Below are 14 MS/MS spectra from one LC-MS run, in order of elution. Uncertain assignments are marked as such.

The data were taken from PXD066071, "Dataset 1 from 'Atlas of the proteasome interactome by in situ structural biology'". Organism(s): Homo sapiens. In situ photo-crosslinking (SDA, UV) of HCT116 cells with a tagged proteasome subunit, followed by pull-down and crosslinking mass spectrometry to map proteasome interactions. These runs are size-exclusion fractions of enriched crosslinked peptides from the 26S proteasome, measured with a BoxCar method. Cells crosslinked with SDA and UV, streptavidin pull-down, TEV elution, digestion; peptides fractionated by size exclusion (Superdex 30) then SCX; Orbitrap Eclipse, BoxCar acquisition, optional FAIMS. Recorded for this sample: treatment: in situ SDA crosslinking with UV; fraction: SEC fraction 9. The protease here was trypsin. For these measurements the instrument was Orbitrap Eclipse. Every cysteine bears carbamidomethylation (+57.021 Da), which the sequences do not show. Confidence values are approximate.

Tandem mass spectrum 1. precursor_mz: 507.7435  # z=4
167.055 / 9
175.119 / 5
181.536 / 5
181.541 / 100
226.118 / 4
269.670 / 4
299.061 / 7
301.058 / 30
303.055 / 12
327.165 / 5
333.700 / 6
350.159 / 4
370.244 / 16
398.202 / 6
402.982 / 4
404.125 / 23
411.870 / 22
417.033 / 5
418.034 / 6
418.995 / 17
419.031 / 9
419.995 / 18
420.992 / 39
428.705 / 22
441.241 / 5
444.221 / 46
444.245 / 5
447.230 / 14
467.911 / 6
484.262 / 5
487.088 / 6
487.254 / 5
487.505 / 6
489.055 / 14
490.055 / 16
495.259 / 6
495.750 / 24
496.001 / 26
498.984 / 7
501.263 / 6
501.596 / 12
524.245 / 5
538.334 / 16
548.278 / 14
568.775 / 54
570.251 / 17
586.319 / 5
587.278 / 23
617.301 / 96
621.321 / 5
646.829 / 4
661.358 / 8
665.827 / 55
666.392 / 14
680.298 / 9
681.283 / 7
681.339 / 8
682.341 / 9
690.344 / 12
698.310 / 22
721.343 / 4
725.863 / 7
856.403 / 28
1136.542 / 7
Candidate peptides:
  PQTAGDQPPPTDTTHATHR (firm)
Elemental formula: C84H130N28O31
Monoisotopic mass: 2026.9457 Da
Error: -0.4 ppm
Bonds covered: 10 of 18
Neutral mass: 2026.945 Da
Fragment matches: [(175.119, "y1"), (226.118, "b2"), (327.165, "b3"), (398.202, "b4"), (411.870, "y11^3"), (444.221, "y12^3"), (484.262, "y4"), (568.775, "y10^2"), (570.251, "b6"), (617.301, "y11^2"), (621.321, "y5"), (665.827, "y12^2"), (680.298, "b7-18"), (681.283, "b7-17"), (698.310, "b7"), (721.343, "y13-17^2"), (1136.542, "y10")]

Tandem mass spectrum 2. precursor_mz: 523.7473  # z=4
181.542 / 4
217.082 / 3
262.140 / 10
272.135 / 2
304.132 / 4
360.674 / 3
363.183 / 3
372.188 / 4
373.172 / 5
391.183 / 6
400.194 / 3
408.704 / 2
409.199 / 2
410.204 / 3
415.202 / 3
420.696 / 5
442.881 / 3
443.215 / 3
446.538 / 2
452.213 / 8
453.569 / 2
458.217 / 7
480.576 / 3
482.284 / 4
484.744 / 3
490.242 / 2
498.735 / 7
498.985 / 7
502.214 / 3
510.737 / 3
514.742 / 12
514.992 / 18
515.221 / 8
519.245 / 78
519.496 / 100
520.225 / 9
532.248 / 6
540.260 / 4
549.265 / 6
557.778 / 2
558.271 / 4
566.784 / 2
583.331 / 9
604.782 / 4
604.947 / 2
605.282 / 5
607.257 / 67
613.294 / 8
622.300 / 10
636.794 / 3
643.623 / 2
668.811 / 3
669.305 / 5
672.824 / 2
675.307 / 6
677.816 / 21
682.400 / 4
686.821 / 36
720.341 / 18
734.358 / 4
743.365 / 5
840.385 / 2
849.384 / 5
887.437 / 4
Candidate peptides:
  NIADLMTQAGVEELESEN[+0.9840]K (speculative)
  NIADLMTQAGVEELSEEN[+0.9840]K (speculative)
Two adjacent residues could be the other way round.
Neutral mass: 2090.960 Da
Fragment matches, taking the likeliest candidate: [(217.082, "ES internal"), (262.140, "y2"), (304.132, "y5^2"), (360.674, "y6^2"), (373.172, "y3-18"), (391.183, "y3"), (519.245, "precursor-18^4"), (519.496, "precursor-17^4"), (607.257, "y5"), (720.341, "y6"), (849.384, "y7"), (887.437, "b8")]

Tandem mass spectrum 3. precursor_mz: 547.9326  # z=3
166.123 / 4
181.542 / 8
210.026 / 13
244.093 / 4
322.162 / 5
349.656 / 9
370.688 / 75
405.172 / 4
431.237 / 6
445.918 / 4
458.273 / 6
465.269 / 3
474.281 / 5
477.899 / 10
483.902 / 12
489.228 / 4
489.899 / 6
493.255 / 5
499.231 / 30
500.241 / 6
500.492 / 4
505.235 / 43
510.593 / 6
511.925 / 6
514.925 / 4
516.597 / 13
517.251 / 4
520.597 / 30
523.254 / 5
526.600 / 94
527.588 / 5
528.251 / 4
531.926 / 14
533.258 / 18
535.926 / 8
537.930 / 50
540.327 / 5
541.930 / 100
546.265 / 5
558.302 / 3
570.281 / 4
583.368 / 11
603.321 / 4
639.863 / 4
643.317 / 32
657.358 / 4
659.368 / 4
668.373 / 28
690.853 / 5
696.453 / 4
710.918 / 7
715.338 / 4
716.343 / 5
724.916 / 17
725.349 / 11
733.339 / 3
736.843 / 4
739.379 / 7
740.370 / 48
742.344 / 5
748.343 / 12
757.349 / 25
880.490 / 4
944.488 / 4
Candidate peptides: no peptide assigned
Neutral mass: 1640.776 Da

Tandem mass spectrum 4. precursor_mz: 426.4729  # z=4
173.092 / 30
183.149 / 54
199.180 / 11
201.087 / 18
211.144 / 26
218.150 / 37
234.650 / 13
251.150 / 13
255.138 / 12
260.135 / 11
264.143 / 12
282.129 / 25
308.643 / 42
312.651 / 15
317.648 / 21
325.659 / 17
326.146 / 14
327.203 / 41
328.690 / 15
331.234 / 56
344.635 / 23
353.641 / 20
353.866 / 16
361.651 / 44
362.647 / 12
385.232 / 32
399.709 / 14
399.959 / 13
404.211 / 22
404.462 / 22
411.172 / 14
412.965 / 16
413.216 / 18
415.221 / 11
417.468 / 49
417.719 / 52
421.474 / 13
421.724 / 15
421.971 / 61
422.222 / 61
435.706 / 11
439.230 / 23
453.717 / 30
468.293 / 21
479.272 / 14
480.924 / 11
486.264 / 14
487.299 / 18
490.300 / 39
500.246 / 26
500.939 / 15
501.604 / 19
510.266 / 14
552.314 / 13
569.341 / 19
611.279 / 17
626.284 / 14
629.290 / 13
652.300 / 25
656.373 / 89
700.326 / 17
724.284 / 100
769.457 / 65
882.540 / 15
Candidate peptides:
  AELRDDPIISTHLAK, carrying an aluminium ion in place of three protons (+23.958 Da) at an undetermined site (good)
Neutral mass: 1701.862 Da
Fragment matches: [(173.092, "a2"), (183.149, "PI-28 internal"), (201.087, "b2"), (211.144, "PI internal"), (218.150, "y2"), (234.650, "y4^2"), (251.150, "HL internal"), (326.146, "STH internal"), (327.203, "y9^3"), (328.690, "y6^2"), (331.234, "y3"), (353.641, "b6-18^2"), (362.647, "b6^2"), (385.232, "y7^2"), (411.172, "b7^2"), (421.971, "precursor-18^4"), (422.222, "precursor-18^4 13C"), (439.230, "ISTH internal"), (468.293, "y4"), (490.300, "y9^2"), (501.604, "y13^3"), (552.314, "y5-17"), (569.341, "y5"), (656.373, "y6"), (724.284, "b6"), (769.457, "y7"), (882.540, "y8")]

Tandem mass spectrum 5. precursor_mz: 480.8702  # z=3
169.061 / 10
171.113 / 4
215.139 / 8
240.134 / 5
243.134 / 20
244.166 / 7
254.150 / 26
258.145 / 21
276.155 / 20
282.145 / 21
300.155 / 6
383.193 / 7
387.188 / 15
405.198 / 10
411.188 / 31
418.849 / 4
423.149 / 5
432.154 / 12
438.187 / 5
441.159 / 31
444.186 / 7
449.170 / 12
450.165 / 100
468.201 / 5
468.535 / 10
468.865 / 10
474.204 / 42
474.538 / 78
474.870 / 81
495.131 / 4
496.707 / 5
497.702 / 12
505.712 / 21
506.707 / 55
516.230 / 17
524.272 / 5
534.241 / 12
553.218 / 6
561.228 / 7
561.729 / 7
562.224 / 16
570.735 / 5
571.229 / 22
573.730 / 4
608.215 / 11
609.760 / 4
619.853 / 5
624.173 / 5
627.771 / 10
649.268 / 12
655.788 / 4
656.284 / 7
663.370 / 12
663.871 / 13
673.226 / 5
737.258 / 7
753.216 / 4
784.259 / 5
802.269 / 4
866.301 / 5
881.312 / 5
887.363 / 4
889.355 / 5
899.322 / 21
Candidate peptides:
  EGLELPEDEEEK plus an aluminium ion in place of three protons (+23.958 Da), site not determined (good)
Neutral mass: 1439.589 Da
Fragment matches: [(169.061, "b2-18"), (171.113, "GL internal"), (215.139, "LE-28 internal"), (243.134, "LE internal"), (258.145, "y2-18"), (276.155, "y2"), (282.145, "b3-18"), (300.155, "b3"), (387.188, "y3-18"), (405.198, "y3"), (411.188, "b4-18"), (418.849, "y10^3"), (441.159, "y7-18^2"), (450.165, "y7^2"), (474.870, "precursor-18^3"), (495.131, "PE[+23.9581]DE internal"), (497.702, "y8-18^2"), (506.707, "y8^2"), (516.230, "y4-18"), (524.272, "b5-18"), (534.241, "y4"), (562.224, "y9-18^2"), (571.229, "y9^2"), (624.173, "PE[+23.9581]DEE internal"), (627.771, "y10^2"), (649.268, "y5"), (656.284, "y11^2"), (753.216, "PE[+23.9581]DEEE internal"), (784.259, "y6-18"), (802.269, "y6"), (881.312, "y7-18"), (889.355, "b8-18"), (899.322, "y7")]

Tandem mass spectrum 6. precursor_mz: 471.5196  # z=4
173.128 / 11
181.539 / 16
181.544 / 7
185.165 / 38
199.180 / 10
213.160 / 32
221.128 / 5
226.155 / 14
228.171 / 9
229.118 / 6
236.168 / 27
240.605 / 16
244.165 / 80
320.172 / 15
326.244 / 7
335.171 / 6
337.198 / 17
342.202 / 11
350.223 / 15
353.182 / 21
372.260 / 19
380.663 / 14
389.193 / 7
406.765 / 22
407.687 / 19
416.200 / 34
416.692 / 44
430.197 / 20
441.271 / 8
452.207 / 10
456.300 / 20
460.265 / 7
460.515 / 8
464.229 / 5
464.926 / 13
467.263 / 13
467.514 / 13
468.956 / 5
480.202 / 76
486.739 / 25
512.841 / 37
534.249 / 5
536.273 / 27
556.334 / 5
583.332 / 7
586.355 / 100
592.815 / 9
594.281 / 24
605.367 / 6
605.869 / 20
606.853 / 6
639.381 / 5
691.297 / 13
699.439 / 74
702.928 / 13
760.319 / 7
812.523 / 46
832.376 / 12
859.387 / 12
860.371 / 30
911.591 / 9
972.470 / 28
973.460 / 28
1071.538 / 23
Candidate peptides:
  RYCPNS[-18.0106]VLVIIDVKPK (good)
Elemental formula: C86H143N23O22S
Monoisotopic mass: 1882.0499 Da
Error: -0.3 ppm
Bonds covered: 12 of 15
Neutral mass: 1882.049 Da
Fragment matches: [(185.165, "VL-28 internal"), (213.160, "VL internal"), (226.155, "y2-18"), (228.171, "VK internal"), (229.118, "ID internal"), (236.168, "y4^2"), (240.605, "b3^2"), (244.165, "y2"), (320.172, "b2"), (326.244, "LVI internal"), (342.202, "IID internal"), (350.223, "y6^2"), (372.260, "y3"), (380.663, "b6^2"), (406.765, "y7^2"), (430.197, "b7^2"), (441.271, "VIID internal"), (452.207, "a3"), (456.300, "y8^2"), (467.263, "precursor-17^4"), (467.514, "precursor-17^4 13C"), (480.202, "b3"), (486.739, "b8^2"), (512.841, "y9^2"), (536.273, "b9^2"), (586.355, "y5"), (592.815, "b10^2"), (691.297, "b5"), (699.439, "y6"), (760.319, "b6"), (812.523, "y7"), (859.387, "b7"), (911.591, "y8"), (972.470, "b8"), (1071.538, "b9")]

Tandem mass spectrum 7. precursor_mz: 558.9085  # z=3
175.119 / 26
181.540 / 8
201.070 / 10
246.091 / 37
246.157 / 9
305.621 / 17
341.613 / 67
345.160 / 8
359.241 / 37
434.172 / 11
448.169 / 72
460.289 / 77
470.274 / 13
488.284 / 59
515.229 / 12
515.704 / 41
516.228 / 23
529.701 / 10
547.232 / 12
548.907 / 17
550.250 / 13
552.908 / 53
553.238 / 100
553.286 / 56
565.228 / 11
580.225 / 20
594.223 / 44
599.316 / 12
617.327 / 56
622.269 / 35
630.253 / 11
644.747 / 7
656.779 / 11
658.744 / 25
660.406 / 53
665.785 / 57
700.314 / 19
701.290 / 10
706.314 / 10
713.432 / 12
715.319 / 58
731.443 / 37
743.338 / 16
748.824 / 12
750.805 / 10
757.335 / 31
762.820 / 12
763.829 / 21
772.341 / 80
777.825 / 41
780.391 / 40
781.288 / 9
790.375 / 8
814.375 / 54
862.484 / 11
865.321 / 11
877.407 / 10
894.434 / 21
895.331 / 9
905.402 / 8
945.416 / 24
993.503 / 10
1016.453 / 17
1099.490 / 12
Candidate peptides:
  MNVSPDVNYEELAR + a calcium ion in place of two protons (+37.947 Da) (site open) (good)
Neutral mass: 1673.704 Da
Fragment matches: [(175.119, "y1"), (246.091, "b2"), (246.157, "y2"), (345.160, "b3"), (359.241, "y3"), (470.274, "y4-18"), (488.284, "y4"), (515.229, "y13^3"), (552.908, "precursor-18^3"), (553.238, "precursor-17^3"), (565.228, "y9-17^2"), (599.316, "y5-18"), (617.327, "y5"), (622.269, "y10^2"), (656.779, "y11-18^2"), (665.785, "y11^2"), (706.314, "y12-18^2"), (715.319, "y12^2"), (763.829, "y13-17^2"), (772.341, "y13^2"), (780.391, "y6"), (781.288, "b7"), (877.407, "y7-17"), (894.434, "y7"), (895.331, "b8"), (993.503, "y8")]

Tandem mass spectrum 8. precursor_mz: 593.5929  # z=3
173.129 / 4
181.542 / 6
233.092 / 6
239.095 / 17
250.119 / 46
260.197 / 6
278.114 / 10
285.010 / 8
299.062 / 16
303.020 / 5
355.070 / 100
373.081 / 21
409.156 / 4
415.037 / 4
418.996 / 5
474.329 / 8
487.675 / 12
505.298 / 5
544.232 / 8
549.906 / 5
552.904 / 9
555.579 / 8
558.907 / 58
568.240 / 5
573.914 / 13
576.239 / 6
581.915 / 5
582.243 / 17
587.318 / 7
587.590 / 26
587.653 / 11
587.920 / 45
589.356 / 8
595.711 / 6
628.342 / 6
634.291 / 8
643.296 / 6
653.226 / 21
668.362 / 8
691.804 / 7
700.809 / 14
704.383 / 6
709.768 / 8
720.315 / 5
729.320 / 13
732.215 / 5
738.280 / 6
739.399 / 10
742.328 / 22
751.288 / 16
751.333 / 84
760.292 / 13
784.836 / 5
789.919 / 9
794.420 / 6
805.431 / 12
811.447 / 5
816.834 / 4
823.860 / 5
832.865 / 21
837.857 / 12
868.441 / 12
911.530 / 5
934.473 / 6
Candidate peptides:
  NYTDEAIETDDLTIK plus a calcium ion in place of two protons (+37.947 Da), site not determined (good)
Neutral mass: 1777.757 Da
Fragment matches: [(250.119, "a2"), (260.197, "y2"), (278.114, "b2"), (474.329, "y4"), (555.579, "y14^3"), (587.590, "precursor-18^3"), (587.920, "precursor-17^3"), (589.356, "y5"), (634.291, "y11-18^2"), (643.296, "y11^2"), (691.804, "y12-18^2"), (700.809, "y12^2"), (704.383, "y6"), (732.215, "b6"), (742.328, "y13-18^2"), (751.333, "y13^2"), (805.431, "y7"), (823.860, "y14-18^2"), (832.865, "y14^2"), (934.473, "y8")]

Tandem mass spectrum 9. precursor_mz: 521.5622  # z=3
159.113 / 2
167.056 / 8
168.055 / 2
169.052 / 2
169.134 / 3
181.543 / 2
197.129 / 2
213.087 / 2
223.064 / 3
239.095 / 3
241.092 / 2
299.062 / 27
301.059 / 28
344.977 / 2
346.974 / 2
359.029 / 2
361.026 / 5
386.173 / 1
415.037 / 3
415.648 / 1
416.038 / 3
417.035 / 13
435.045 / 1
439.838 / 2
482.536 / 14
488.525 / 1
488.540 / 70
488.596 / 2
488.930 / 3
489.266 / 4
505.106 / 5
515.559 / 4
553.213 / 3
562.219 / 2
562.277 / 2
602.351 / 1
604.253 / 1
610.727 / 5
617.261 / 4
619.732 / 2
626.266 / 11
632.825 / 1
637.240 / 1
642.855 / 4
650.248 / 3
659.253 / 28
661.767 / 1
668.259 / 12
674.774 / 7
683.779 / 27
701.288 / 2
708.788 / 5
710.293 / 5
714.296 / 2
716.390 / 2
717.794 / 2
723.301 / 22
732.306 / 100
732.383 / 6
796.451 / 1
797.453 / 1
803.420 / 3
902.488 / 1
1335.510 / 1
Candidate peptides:
  VPDSTYEMIGGLDK, carrying a calcium ion in place of two protons (+37.947 Da) at an undetermined site (tentative)
Neutral mass: 1561.665 Da
Fragment matches: [(169.134, "a2"), (197.129, "b2"), (488.540, "y13^3"), (489.266, "y5"), (515.559, "precursor-18^3"), (602.351, "y6"), (617.261, "y11-18^2"), (626.266, "y11^2"), (674.774, "y12-18^2"), (683.779, "y12^2"), (723.301, "y13-18^2"), (732.306, "y13^2")]

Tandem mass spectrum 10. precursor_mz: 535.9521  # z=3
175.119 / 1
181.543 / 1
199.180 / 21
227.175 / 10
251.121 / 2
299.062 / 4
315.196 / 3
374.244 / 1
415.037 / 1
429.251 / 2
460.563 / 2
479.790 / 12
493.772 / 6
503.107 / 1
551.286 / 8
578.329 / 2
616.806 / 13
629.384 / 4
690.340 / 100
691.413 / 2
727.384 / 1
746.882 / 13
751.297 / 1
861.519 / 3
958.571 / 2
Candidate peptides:
  IIFMDEIDAIGGRR (firm)
Elemental formula: C70H116N20O21S
Monoisotopic mass: 1604.8345 Da
Error: +0.0 ppm
Bonds covered: 8 of 13
Neutral mass: 1604.834 Da
Fragment matches: [(175.119, "y1"), (199.180, "a2"), (227.175, "b2"), (315.196, "y6^2"), (374.244, "b3"), (429.251, "y8^2"), (460.563, "y12^3"), (493.772, "y9^2"), (551.286, "y10^2"), (616.806, "y11^2"), (629.384, "y6"), (690.340, "y12^2"), (727.384, "y7-17"), (746.882, "y13^2")]

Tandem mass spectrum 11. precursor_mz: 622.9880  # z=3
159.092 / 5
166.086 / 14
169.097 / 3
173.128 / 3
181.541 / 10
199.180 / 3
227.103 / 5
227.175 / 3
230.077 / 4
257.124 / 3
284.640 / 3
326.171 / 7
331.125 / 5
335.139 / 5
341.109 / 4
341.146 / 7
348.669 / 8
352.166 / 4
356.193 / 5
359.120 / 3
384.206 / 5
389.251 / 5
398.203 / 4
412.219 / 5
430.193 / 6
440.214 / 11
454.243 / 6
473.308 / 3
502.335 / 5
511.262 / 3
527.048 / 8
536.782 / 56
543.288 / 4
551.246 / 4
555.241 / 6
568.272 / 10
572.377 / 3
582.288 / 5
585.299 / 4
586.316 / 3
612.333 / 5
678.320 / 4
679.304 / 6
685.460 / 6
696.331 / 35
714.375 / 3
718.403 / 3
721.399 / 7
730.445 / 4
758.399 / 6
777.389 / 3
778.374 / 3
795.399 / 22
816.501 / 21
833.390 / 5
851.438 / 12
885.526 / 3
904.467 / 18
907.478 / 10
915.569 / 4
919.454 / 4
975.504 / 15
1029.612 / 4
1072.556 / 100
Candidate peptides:
  GGPEVQQVPAGERPLWF (firm)
Elemental formula: C86H127N23O24
Monoisotopic mass: 1865.9424 Da
Error: -0.1 ppm
Bonds covered: 10 of 16
Neutral mass: 1865.942 Da
Fragment matches: [(159.092, "W immonium"), (166.086, "y1"), (169.097, "PA internal"), (227.103, "PE internal"), (257.124, "QQ internal"), (326.171, "PEV internal"), (341.146, "b4"), (352.166, "y2"), (356.193, "VQQ internal"), (412.219, "a5"), (440.214, "b5"), (511.262, "PAGER internal"), (536.782, "y9^2"), (551.246, "b6-17"), (568.272, "b6"), (582.288, "PEVQQ internal"), (586.316, "y10^2"), (678.320, "b7-18"), (679.304, "b7-17"), (696.331, "b7"), (714.375, "y12^2"), (718.403, "y5"), (758.399, "b15^2"), (777.389, "b8-18"), (778.374, "b8-17"), (795.399, "b8"), (851.438, "b16^2"), (904.467, "y7"), (975.504, "y8"), (1072.556, "y9")]

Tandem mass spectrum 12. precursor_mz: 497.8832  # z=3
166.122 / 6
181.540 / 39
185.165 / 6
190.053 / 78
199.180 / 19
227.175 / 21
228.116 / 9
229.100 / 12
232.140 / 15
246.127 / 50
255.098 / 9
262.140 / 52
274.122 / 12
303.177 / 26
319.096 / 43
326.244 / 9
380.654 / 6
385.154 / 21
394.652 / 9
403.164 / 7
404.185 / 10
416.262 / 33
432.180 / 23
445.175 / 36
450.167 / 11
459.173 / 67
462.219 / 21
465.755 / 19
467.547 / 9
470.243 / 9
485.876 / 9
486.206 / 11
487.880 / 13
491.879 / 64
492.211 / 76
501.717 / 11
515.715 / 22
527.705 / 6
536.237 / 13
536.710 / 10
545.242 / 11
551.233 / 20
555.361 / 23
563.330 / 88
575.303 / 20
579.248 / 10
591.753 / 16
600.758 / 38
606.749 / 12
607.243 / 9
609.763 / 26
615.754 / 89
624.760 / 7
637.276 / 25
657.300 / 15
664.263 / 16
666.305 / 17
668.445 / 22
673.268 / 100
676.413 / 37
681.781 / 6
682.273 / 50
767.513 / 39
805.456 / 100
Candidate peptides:
  CLELFSELAEDK with a calcium ion in place of two protons (+37.947 Da) (unlocalised) (good)
Neutral mass: 1490.628 Da
Fragment matches: [(246.127, "a2"), (262.140, "y2"), (274.122, "b2"), (385.154, "b3-18"), (403.164, "b3"), (462.219, "y4"), (491.879, "precursor-18^3"), (492.211, "precursor-17^3"), (536.237, "y9-18^2"), (545.242, "y9^2"), (575.303, "y5"), (600.758, "y10-18^2"), (609.763, "y10^2"), (657.300, "y11-18^2"), (666.305, "y11^2")]

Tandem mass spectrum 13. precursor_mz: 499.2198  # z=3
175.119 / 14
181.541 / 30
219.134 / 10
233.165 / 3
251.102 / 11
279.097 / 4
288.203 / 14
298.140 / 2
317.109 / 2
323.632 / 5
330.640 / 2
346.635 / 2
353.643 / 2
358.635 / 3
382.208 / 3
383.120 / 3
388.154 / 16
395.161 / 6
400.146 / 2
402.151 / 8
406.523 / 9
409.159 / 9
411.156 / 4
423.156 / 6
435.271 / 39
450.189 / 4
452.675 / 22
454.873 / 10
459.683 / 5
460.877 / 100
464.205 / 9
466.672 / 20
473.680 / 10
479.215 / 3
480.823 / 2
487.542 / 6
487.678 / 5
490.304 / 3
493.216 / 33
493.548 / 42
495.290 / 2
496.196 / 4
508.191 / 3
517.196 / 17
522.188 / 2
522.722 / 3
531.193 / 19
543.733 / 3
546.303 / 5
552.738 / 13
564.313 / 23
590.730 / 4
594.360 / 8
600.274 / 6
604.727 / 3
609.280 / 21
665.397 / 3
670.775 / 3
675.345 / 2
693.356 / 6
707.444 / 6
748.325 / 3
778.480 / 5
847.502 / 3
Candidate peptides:
  DYLLMEEEFIR with a calcium ion in place of two protons (+37.947 Da); the site is not settled (good)
Neutral mass: 1494.638 Da
Fragment matches: [(175.119, "y1"), (251.102, "a2"), (279.097, "b2"), (288.203, "y2"), (406.523, "y9^3"), (435.271, "y3"), (460.877, "y10^3"), (493.216, "precursor-18^3"), (493.548, "precursor-17^3"), (496.196, "y7^2"), (543.733, "y8-18^2"), (546.303, "y4-18"), (552.738, "y8^2"), (564.313, "y4"), (600.274, "y9-18^2"), (609.280, "y9^2"), (675.345, "y5-18"), (693.356, "y5"), (748.325, "precursor^2")]

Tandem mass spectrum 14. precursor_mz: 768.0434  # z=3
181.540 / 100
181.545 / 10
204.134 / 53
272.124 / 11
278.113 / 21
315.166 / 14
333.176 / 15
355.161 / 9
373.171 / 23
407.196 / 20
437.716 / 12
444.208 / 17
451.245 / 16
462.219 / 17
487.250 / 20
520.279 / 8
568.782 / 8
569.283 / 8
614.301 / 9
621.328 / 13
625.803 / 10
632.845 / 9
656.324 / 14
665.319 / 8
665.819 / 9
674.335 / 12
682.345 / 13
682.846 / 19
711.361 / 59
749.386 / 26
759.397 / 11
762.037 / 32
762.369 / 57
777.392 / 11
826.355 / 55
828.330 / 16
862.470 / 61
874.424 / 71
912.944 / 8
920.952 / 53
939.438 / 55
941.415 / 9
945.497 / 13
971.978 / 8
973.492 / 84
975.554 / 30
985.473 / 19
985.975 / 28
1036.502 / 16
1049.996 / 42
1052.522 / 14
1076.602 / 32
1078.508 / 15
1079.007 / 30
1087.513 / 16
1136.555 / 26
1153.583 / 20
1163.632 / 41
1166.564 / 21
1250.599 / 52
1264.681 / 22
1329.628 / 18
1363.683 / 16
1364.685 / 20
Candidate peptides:
  RFFPYYVYNIIGGLDEEGK and a sodium ion in place of a proton (+21.982 Da), position not fixed by the fragments (good)
Neutral mass: 2301.108 Da
Fragment matches: [(204.134, "y2"), (278.113, "YN internal"), (315.166, "y3-18"), (333.176, "y3"), (437.716, "b6^2"), (444.208, "y4-18"), (451.245, "b3"), (462.219, "y4"), (487.250, "b7^2"), (568.782, "b8^2"), (569.283, "b8^2 13C"), (625.803, "b9^2"), (665.319, "y12^2"), (665.819, "y12^2 13C"), (682.345, "b10^2"), (682.846, "b10^2 13C"), (711.361, "b5"), (762.037, "precursor-18^3"), (762.369, "precursor-17^3"), (826.355, "y8"), (874.424, "b6"), (920.952, "b15^2"), (939.438, "y9"), (945.497, "a7"), (973.492, "b7"), (985.473, "b16^2"), (985.975, "b16^2 13C"), (1049.996, "b17^2"), (1052.522, "y10"), (1078.508, "b18^2"), (1079.007, "b18^2 13C"), (1136.555, "b8"), (1166.564, "y11"), (1250.599, "b9"), (1329.628, "y12"), (1363.683, "b10"), (1364.685, "b10 13C")]